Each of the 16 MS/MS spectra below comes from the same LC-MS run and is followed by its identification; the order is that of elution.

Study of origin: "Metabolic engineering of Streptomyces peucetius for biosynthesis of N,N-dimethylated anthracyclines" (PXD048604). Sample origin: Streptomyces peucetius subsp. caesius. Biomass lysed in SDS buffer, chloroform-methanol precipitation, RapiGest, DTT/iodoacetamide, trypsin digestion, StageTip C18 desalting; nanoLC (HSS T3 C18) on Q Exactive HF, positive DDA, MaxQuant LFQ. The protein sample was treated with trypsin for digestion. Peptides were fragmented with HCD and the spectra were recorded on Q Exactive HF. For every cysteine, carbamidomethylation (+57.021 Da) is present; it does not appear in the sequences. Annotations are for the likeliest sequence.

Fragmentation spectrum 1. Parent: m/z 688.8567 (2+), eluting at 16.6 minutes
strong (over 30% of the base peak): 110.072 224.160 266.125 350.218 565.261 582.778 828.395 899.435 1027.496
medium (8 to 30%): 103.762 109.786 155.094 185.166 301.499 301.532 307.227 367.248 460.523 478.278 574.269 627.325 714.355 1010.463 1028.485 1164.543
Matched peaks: 627.325 y7 | 714.355 y8 | 828.395 y9 | 899.435 y10 | 1027.496 y11 | 1164.543 y12 | 582.778 y12++ | 350.218 b3 | 478.278 b4 | 1010.463 y11-NH3 | 574.269 y12-NH3++ | 185.166 a2 | 266.125 int(HQ) | 110.072 Imm-H
Peptide call: VIHQANSGGPSGPR
Probability correct: 90%
Modifications: none
Explained intensity: 74%
Bonds covered: 6 of 13
Order not shown by the fragments: V1-I2, G8-R14

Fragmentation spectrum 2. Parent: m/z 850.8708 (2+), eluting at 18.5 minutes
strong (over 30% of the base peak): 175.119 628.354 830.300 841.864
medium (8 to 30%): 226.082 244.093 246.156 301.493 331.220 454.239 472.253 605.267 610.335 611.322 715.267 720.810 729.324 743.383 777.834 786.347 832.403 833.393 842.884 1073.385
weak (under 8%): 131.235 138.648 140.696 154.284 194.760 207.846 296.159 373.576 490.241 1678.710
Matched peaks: 175.119 y1 | 331.220 y2 | 628.354 y5 | 743.383 y6 | 729.324 y13++ | 786.347 y14++ | 244.093 b2 | 1073.385 b10 | 611.322 y5-NH3 | 720.810 y13-NH3++ | 777.834 y14-NH3++ | 226.082 b2-H2O | 841.864 precursor-H2O++ | 296.159 int(PPT) | 454.239 int(PAER)
Peptide call: ENPPTGSCDDPAERR
Probability correct: 90%
Modifications: only the fixed ones
Explained intensity: 58%
Bonds covered: 6 of 14
Order not shown by the fragments: P3-D9, P11-E13

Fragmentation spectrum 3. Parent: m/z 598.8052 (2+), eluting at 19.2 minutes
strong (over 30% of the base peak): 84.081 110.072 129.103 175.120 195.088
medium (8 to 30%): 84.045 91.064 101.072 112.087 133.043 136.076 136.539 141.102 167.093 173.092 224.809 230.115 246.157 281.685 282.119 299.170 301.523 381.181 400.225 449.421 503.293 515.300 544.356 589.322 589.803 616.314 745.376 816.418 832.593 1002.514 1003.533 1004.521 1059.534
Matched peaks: 175.120 y1 | 515.300 y5 | 745.376 y7 | 816.418 y8 | 1002.514 y10 | 1059.534 y11 | 195.088 b2 | 282.119 b3 | 381.181 b4 | 400.225 y4-H2O | 167.093 a2 | 589.803 precursor-H2O++ | 84.045 Imm-E-H2O | 110.072 Imm-H | 112.087 Imm-R-NH3
Peptide call: HGSVAETPGVSR
Probability correct: 99%
Modifications: none
Explained intensity: 52%
Bonds covered: 7 of 11
Order not shown by the fragments: E6-T7, P8-S11

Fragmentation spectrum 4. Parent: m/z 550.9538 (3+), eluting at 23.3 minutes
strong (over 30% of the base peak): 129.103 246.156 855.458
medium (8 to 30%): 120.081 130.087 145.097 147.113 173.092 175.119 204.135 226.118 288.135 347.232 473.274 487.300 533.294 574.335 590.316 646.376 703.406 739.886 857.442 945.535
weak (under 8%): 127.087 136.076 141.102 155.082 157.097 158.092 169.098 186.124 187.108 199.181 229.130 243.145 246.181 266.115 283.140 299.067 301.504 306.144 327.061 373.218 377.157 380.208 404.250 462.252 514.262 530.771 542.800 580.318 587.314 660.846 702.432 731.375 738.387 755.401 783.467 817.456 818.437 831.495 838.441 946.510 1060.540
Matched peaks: 147.113 y1 | 487.300 y4 | 574.335 y5 | 702.432 y6 | 817.456 y7 | 946.510 y8 | 1060.540 y9 | 530.771 y9++ | 587.314 y10++ | 660.846 y11++ | 739.886 y13++ | 173.092 b2 | 129.103 y1-H2O | 130.087 y1-NH3 | 373.218 y3-NH3 | 731.375 y13-NH3++ | 155.082 b2-H2O | 145.097 a2 | 288.135 int(GTF-H2O) | 306.144 int(GTF) | 120.081 Imm-F
Peptide call: ATGTFLNEDKSPSRK
Probability correct: 99%
Modifications: none
Explained intensity: 35%
Bonds covered: 10 of 14
Order not shown by the fragments: A1-T2, G3-T4, P12-R14

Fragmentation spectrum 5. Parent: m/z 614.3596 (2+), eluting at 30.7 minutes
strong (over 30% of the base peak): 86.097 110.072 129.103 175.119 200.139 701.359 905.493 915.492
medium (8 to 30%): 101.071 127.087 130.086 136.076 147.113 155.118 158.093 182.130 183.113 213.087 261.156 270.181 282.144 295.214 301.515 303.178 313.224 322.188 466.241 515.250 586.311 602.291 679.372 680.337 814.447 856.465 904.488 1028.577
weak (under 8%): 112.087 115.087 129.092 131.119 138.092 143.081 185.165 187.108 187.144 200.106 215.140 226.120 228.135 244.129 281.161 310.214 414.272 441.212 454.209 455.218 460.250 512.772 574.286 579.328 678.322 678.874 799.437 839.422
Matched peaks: 175.119 y1 | 303.178 y3 | 602.291 y6 | 701.359 y7 | 814.447 y8 | 915.492 y9 | 1028.577 y10 | 200.139 b2 | 313.224 b3 | 414.272 b4 | 158.093 y1-NH3 | 182.130 b2-H2O | 183.113 b2-NH3 | 295.214 b3-H2O | 187.108 int(VS) | 187.144 int(LT-CO) | 213.087 int(PD) | 215.140 int(LT) | 86.097 Imm-L/I | 112.087 Imm-R-NH3
Peptide call: AKLTIVSPDAGR
Probability correct: 99%
Modifications: none
Explained intensity: 45%
Bonds covered: 7 of 11
Order not shown by the fragments: A1-K2, S7-D9, A10-G11

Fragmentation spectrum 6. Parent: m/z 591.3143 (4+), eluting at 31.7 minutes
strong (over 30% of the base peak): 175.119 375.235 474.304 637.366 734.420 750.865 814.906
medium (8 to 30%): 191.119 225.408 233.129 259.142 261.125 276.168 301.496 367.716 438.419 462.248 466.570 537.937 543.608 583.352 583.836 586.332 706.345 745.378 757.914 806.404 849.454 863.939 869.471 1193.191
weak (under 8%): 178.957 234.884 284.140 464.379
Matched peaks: 175.119 y1 | 276.168 y2 | 375.235 y3 | 474.304 y4 | 637.366 y5 | 734.420 y6 | 367.716 y6++ | 849.454 y7 | 745.378 y19+++ | 706.345 b6 | 814.906 b14++ | 543.608 b14+++ | 259.142 y2-NH3 | 806.404 b14-NH3++ | 233.129 int(PY-CO) | 261.125 int(PY)
Peptide call: KGYIEDRRPNANVDPYVVTR
Probability correct: 90%
Modifications: none
Explained intensity: 67%
Bonds covered: 9 of 19
Order not shown by the fragments: G2-D6, R7-V13

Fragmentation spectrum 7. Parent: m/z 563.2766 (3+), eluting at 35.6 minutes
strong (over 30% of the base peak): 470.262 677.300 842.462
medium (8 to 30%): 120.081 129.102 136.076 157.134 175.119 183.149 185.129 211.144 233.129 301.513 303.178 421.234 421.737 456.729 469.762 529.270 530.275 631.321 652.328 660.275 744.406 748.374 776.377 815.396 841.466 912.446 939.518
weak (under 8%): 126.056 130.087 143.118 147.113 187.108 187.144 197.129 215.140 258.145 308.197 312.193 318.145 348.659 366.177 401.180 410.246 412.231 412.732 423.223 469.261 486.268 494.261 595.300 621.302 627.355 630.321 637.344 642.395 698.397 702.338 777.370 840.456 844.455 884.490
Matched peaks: 147.113 y1 | 423.223 y3 | 494.261 y4 | 595.300 y5 | 652.328 y6 | 815.396 y7 | 912.446 y8 | 456.729 y8++ | 702.338 y12++ | 677.300 b5 | 776.377 b6 | 129.102 y1-H2O | 130.087 y1-NH3 | 258.145 y2-H2O | 660.275 b5-NH3 | 748.374 a6 | 318.145 int(PYG) | 120.081 Imm-F | 136.076 Imm-Y
Peptide call: QRYDNVPYGTAFEK
Probability correct: 99%
Modifications: none
Explained intensity: 34%
Bonds covered: 9 of 13
Order not shown by the fragments: Q1-R2, Y3-N5, F12-E13

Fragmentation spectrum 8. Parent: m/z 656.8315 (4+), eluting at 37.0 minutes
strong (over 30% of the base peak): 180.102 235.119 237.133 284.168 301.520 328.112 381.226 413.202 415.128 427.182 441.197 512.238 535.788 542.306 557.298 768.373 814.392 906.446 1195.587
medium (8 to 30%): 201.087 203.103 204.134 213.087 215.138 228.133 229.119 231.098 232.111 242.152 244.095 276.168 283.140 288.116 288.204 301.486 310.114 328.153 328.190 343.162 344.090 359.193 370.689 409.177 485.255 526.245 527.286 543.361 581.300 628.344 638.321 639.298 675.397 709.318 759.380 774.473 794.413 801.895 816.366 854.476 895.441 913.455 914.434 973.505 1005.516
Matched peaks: 284.168 y2 | 381.226 y3 | 814.392 y8 | 913.455 y9 | 1195.587 y12 | 526.245 b5 | 328.153 b6++ | 768.373 b7 | 895.441 y9-H2O
Peptide call: LM[Oxidation]AGHELVTEGFKPGQVGSSAMPHK
Probability correct: 90%
Modifications: oxidation on M2
Explained intensity: 18%
Bonds covered: 8 of 24
Order not shown by the fragments: L1-H5, V8-K13, P14-Q16, G18-M22, H24-K25

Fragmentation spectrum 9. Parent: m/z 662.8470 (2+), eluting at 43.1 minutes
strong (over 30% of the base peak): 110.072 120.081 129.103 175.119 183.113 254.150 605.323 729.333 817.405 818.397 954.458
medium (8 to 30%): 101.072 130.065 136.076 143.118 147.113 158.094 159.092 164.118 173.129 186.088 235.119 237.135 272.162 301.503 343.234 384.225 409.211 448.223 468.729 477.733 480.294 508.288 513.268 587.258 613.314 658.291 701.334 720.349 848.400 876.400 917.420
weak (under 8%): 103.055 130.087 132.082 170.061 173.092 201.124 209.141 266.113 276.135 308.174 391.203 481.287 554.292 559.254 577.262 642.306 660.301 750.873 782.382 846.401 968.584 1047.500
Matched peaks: 175.119 y1 | 605.323 y4 | 720.349 y5 | 817.405 y6 | 409.211 y6++ | 954.458 y7 | 477.733 y7++ | 613.314 y10++ | 201.124 b2 | 272.162 b3 | 508.288 b5 | 158.094 y1-NH3 | 468.729 y7-H2O++ | 183.113 b2-H2O | 254.150 b3-H2O | 173.129 a2 | 480.294 a5 | 173.092 int(TA) | 209.141 int(VH-CO) | 235.119 int(HP) | 237.135 int(VH) | 308.174 int(AVH) | 110.072 Imm-H | 159.092 Imm-W
Peptide call: VTAVHPDWMLR
Probability correct: 99%
Modifications: none
Explained intensity: 51%
Bonds covered: 8 of 10
Order not shown by the fragments: W8-L10

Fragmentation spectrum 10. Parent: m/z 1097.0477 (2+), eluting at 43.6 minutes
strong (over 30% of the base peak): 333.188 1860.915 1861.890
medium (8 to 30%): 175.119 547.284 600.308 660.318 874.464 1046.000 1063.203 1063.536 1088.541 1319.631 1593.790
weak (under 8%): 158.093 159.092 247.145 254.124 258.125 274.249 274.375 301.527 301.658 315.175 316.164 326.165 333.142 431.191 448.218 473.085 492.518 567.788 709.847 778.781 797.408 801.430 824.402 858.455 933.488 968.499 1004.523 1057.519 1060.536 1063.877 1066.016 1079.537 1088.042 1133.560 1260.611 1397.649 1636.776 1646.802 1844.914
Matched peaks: 175.119 y1 | 333.188 y3 | 448.218 y4 | 547.284 y5 | 874.464 y8 | 1060.536 y10 | 1260.611 y12 | 1593.790 y15 | 797.408 y15++ | 968.499 y17++ | 258.125 b2 | 600.308 b4 | 933.488 b7 | 1004.523 b8 | 1133.560 b9 | 1319.631 b11 | 660.318 b11++ | 709.847 b12++ | 1646.802 b14 | 1860.915 b16 | 158.093 y1-NH3 | 315.175 y3-H2O | 316.164 y3-NH3 | 431.191 y4-NH3 | 1088.042 precursor-H2O++ | 1088.541 precursor-NH3++ | 159.092 Imm-W
Peptide call: AWWRPVHAEADVVEVDGTR
Probability correct: 99%
Modifications: none
Explained intensity: 68%
Bonds covered: 11 of 18
Order not shown by the fragments: A1-W2, W3-R4, P5-H7, A10-D11, V13-E14, G17-T18

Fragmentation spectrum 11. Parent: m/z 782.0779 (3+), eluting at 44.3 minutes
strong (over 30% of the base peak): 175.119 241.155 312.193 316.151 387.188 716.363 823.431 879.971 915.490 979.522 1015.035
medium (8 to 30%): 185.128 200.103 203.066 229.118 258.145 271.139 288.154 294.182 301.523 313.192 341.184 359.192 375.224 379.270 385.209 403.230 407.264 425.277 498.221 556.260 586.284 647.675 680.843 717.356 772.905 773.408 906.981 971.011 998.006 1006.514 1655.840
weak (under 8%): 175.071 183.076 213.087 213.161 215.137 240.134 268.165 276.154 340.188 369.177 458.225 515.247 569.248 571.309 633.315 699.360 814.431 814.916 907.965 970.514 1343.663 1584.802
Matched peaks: 175.119 y1 | 403.230 y3 | 633.315 y5 | 680.843 y11++ | 716.363 y12++ | 772.905 y13++ | 823.431 y14++ | 879.971 y15++ | 915.490 y16++ | 979.522 y17++ | 1015.035 y18++ | 203.066 b2 | 316.151 b3 | 387.188 b4 | 515.247 b5 | 586.284 b6 | 906.981 b17++ | 1343.663 y11-NH3 | 814.431 y14-H2O++ | 814.916 y14-NH3++ | 970.514 y17-H2O++ | 971.011 y17-NH3++ | 369.177 b4-H2O | 498.221 b5-NH3 | 175.071 a2 | 288.154 a3 | 359.192 a4 | 185.128 int(LA) | 200.103 int(AQ) | 215.137 int(LT) | 229.118 int(DL) | 271.139 int(AQA) | 773.408 y13++ iso1
Peptide call: SDLAQALTIAGKQERETELDR
Probability correct: 99%
Modifications: none
Explained intensity: 70%
Bonds covered: 13 of 20
Order not shown by the fragments: S1-D2, G11-E16, L19-D20

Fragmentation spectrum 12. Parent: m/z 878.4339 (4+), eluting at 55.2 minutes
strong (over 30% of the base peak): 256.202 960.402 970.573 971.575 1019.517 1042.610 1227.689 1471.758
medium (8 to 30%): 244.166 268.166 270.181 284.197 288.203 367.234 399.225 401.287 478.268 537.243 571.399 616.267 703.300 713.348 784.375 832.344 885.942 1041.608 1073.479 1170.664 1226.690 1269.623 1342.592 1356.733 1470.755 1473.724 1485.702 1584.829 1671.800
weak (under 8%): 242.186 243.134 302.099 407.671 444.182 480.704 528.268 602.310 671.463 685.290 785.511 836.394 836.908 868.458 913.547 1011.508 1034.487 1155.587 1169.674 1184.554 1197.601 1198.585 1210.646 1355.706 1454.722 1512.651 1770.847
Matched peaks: 478.268 y4 | 399.225 y6++ | 868.458 y7 | 1269.623 y11 | 1485.702 y13 | 1671.800 y15 | 836.394 y15++ | 1770.847 y16 | 885.942 y16++ | 1019.517 y19++ | 444.182 b4 | 616.267 b6 | 703.300 b7 | 832.344 b8 | 960.402 b9 | 480.704 b9++ | 1073.479 b10 | 537.243 b10++ | 784.375 y14-NH3++ | 685.290 b7-H2O | 407.671 b8-H2O++ | 1342.592 b13-H2O | 268.166 int(PAV) | 270.181 int(AVV) | 367.234 int(PAVV)
Peptide call: RDGDTASEQLEASLPAVVSVTDQSGEARYPSFK
Probability correct: 90%
Modifications: none
Explained intensity: 34%
Bonds covered: 14 of 32
Order not shown by the fragments: R1-D4, T5-A6, E11-L14, P15-V17, S19-V20, T21-D22, Q23-E26, R28-Y29, P30-K33

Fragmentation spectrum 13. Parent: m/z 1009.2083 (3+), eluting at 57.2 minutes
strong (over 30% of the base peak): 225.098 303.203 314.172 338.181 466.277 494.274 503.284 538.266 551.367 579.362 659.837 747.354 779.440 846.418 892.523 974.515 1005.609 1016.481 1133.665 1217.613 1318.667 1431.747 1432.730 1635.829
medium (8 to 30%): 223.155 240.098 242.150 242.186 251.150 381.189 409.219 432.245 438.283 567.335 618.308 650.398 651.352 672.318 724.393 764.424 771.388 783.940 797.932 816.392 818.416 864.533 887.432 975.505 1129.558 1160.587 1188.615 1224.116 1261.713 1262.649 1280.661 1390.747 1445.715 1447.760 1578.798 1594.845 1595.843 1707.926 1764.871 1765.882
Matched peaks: 303.203 y3 | 432.245 y4 | 503.284 y5 | 618.308 y6 | 747.354 y7 | 846.418 y8 | 974.515 y9 | 1160.587 y10 | 1217.613 y11 | 1318.667 y12 | 659.837 y12++ | 1431.747 y13 | 1578.798 y14 | 1635.829 y15 | 818.416 y15++ | 1764.871 y16 | 1188.615 y21++ | 1224.116 y22++ | 1280.661 y23++ | 242.186 b2 | 466.277 b4 | 579.362 b5 | 650.398 b6 | 779.440 b7 | 892.523 b8 | 1005.609 b9 | 1133.665 b10 | 567.335 b10++ | 1261.713 b11 | 1390.747 b12 | 724.393 b13++ | 1594.845 b14 | 797.932 b14++ | 1707.926 b15 | 1447.760 y26-H2O++ | 438.283 a4 | 551.367 a5 | 864.533 a8 | 223.155 int(HI-CO) | 225.098 int(SH) | 242.150 int(LQ) | 251.150 int(HI) | 314.172 int(IAE) | 338.181 int(SHI) | 409.219 int(SHIA) | 1595.843 b14 iso1 | 1765.882 y16 iso1
Peptide call: IKSHIAEILQQEGFITGWKVEDAEVGK
Probability correct: 99%
Modifications: none
Explained intensity: 81%
Bonds covered: 22 of 26
Order not shown by the fragments: I1-K2, S3-H4, V25-K27

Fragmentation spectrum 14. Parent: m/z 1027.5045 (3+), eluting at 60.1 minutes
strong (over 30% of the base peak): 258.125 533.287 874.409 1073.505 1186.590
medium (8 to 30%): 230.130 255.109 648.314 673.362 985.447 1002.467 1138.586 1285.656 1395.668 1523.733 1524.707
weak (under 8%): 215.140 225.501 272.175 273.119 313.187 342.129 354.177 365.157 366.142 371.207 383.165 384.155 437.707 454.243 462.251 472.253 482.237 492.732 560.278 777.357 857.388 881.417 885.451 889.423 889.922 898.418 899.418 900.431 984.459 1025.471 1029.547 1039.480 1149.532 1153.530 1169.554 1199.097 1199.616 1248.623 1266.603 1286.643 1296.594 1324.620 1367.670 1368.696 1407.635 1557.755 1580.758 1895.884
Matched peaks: 462.251 y4 | 533.287 y5 | 648.314 y6 | 777.357 y7 | 874.409 y8 | 437.707 y8++ | 1002.467 y9 | 1073.505 y10 | 1186.590 y11 | 1285.656 y12 | 1557.755 y15 | 258.125 b2 | 371.207 b3 | 472.253 b4 | 1149.532 b9 | 1296.594 b10 | 1395.668 b11 | 1523.733 b12 | 1580.758 b13 | 898.418 b15++ | 857.388 y8-NH3 | 984.459 y9-H2O | 985.447 y9-NH3 | 492.732 y9-H2O++ | 1169.554 y11-NH3 | 1368.696 y13-H2O | 454.243 b4-H2O | 889.423 b15-H2O++ | 230.130 a2 | 1367.670 a11 | 215.140 int(IT) | 255.109 int(GNT-H2O) | 273.119 int(GNT) | 313.187 int(LAQ) | 342.129 int(PED) | 889.922 b15-H2O++ iso1
Peptide call: AWITDQYDRFVQGNTVLAQPEDAGMVR
Probability correct: 99%
Modifications: none
Explained intensity: 78%
Bonds covered: 17 of 26
Order not shown by the fragments: A1-W2, D5-R9, N14-T15, G24-R27

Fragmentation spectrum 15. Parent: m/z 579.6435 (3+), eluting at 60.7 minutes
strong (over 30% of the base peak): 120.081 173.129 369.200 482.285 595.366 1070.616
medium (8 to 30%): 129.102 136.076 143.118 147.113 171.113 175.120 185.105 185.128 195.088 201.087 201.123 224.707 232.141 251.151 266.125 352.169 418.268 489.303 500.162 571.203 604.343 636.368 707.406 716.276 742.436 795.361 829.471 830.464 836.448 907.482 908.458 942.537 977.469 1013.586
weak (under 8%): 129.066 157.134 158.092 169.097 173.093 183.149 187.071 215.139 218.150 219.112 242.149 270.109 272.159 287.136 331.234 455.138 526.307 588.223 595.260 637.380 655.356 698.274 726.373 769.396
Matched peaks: 175.120 y1 | 232.141 y2 | 369.200 y3 | 185.105 y3++ | 482.285 y4 | 595.366 y5 | 742.436 y6 | 829.471 y7 | 942.537 y8 | 1013.586 y9 | 1070.616 y10 | 604.343 y11++ | 201.123 b2 | 795.361 b8 | 908.458 b9 | 158.092 y1-NH3 | 352.169 y3-NH3 | 977.469 b10-H2O | 173.129 a2 | 129.066 int(GA) | 157.134 int(AL-CO) | 185.128 int(AL) | 195.088 int(HG) | 242.149 int(GAL) | 251.151 int(LH) | 266.125 int(HGA) | 272.159 int(ALS) | 120.081 Imm-F
Peptide call: SLDDVHGALSFLLHGR
Probability correct: 99%
Modifications: none
Explained intensity: 65%
Bonds covered: 12 of 15
Order not shown by the fragments: S1-L2, D3-V5

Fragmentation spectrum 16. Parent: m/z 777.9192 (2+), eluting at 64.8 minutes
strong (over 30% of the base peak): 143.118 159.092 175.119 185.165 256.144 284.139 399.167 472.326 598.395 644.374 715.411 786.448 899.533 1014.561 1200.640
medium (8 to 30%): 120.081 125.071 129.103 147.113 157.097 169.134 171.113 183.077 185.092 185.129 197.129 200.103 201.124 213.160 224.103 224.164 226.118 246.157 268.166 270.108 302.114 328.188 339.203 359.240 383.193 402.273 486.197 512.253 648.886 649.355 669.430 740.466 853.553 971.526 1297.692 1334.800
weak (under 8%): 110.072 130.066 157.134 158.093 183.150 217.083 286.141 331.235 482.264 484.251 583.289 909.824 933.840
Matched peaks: 175.119 y1 | 246.157 y2 | 359.240 y3 | 472.326 y4 | 644.374 y6 | 715.411 y7 | 786.448 y8 | 899.533 y9 | 1014.561 y10 | 1200.640 y11 | 1297.692 y12 | 649.355 y12++ | 171.113 b2 | 158.093 y1-NH3 | 143.118 a2 | 157.097 int(SP-CO) | 157.134 int(LA-CO) | 185.092 int(SP) | 185.129 int(LA) | 200.103 int(AAG) | 201.124 int(LS) | 256.144 int(PW-CO) | 284.139 int(PW) | 286.141 int(GDL) | 302.114 int(WD) | 399.167 int(PWD) | 486.197 int(SPWD) | 512.253 int(PWDL) | 583.289 int(PWDLA) | 159.092 Imm-W
Peptide call: GLSPWDLAAGDLIAR
Probability correct: 99%
Modifications: none
Explained intensity: 68%
Bonds covered: 12 of 14
Order not shown by the fragments: G1-L2, G10-D11